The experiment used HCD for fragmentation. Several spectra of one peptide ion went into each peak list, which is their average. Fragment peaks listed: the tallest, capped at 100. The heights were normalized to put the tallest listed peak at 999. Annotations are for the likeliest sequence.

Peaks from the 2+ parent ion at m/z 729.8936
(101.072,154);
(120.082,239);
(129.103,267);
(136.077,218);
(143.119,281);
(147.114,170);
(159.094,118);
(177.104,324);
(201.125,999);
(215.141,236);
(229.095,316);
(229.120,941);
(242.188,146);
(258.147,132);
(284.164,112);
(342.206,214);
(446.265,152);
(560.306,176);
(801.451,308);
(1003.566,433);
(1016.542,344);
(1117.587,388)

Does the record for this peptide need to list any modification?
None to report.

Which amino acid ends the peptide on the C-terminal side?
It is lysine (K).

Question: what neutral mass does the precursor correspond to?
Evaluating 2 × (m/z − 1.00728) gives 1457.773 Da.

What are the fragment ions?
  147.114 y1 +K
  446.265 y4 +GIE
  560.306 y5 +N
  801.451 y8 +AGL
  1016.542 y10 +SQ
  1117.587 y11 +T
  229.120 b2 +DI
  342.206 b3 +I
  129.103 y1-18
  258.147 y2-18
  201.125 a2
  215.141 internal IT
  101.072 imm Q

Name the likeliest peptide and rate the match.
DIITSQAGLNGIEK - firm

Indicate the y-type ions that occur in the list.
y1, y4, y5, y8, y10 and y11.

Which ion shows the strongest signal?
The peak at m/z 201.125 is a2: the first 2 residues (DI), charge 1+, minus CO.

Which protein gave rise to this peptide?
Nuclease SbcCD subunit D (sbcD, P0AG76), residues 136 to 149.